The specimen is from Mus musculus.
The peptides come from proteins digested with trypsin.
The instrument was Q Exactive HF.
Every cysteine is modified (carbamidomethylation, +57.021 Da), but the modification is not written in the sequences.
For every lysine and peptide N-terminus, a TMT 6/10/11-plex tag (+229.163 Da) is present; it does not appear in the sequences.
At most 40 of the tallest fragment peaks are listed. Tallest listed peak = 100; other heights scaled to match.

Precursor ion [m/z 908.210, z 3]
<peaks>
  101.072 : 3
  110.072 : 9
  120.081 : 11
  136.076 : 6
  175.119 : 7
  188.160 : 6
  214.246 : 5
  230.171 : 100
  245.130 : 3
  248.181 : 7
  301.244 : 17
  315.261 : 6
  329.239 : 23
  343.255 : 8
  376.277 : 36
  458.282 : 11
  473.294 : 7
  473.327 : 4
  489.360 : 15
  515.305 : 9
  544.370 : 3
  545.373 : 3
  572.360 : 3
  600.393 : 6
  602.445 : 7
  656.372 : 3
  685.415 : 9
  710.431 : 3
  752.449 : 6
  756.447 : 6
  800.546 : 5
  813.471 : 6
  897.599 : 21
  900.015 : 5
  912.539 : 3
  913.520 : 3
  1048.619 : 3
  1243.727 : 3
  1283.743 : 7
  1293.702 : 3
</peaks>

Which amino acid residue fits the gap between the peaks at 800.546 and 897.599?
A residue mass of 97.053, that of proline (P), matches the observed gap of 97.053.

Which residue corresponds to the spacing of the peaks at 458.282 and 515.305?
They sit 57.023 apart, and that matches glycine (G) (residue mass 57.021).

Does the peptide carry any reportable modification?
Nope.

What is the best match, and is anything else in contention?
VEGLGAGVGGAGRPFGLTPPTILK - confident

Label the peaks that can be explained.
| m/z | ion |
|---|---|
| 230.171 | whole tag |
| 376.277 | y1 |
| 329.239 | b1 |
| 897.599 | y6 |
| 301.244 | a1 |
| 489.360 | y2 |
| 458.282 | b2 |
| 120.081 | imm(F) |
| 685.415 | b5 |
| 515.305 | b3 |
| 602.445 | y3 |
| 756.447 | b6 |
| 813.471 | b7 |
| 800.546 | y5 |
| 913.520 | b18++ |
| 912.539 | b8 |
| 245.130 | int. PF |

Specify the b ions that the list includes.
b1, b2, b3, b5, b6, b7, b8 and b18.

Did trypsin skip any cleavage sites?
Count: 0.